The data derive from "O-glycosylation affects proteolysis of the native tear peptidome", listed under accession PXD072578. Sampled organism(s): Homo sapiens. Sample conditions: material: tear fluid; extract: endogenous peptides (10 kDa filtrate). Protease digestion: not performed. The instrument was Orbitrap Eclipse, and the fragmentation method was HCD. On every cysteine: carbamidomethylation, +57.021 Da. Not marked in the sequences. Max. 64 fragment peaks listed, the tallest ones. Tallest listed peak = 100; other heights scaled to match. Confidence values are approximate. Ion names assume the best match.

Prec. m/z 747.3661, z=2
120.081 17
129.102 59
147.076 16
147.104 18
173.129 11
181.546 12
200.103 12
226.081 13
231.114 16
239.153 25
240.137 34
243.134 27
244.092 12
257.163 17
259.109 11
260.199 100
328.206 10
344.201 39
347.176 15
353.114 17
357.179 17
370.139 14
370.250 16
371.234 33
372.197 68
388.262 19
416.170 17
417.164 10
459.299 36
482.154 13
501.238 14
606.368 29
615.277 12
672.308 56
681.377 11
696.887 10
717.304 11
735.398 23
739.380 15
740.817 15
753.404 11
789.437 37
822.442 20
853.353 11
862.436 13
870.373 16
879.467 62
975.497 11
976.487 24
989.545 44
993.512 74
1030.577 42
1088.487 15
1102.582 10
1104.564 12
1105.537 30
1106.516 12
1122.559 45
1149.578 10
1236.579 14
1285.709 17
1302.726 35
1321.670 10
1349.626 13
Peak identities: 260.20 = y2 +KL, 388.26 = y3 +Q, 459.30 = y4 +A, 606.37 = y5 +F, 735.40 = y6 +E, 822.44 = y7 +S, 879.47 = y8 +G, 993.51 = y9 +N, 1122.56 = y10 +E, 259.11 = b2 +(-17.03)-QF, 372.20 = b3 +I, 501.24 = b4 +E, 615.28 = b5 +N, 672.31 = b6 +G, 370.25 = y3-H2O, 371.23 = y3-NH3, 862.44 = y8-NH3, 975.50 = y9-H2O, 976.49 = y9-NH3, 1104.56 = y10-H2O, 1105.54 = y10-NH3, 870.37 = b8-H2O, 1088.49 = b10-H2O, 231.11 = a2, 344.20 = a3, 257.16 = int. QK, 347.18 = int. FAQ, 357.18 = int. IEN, 120.08 = immonium F
Match: (-17.03)-QFIENGSEFAQKL
Assignment confidence: 0.99
Elemental formula: C68H100N16O22 | Theoretical neutral mass: 1492.7198 Da | Explained intensity: 57% | Protein match: Extracellular glycoprotein lacritin (LACRT, Q9GZZ8) | Protein positions: 115-127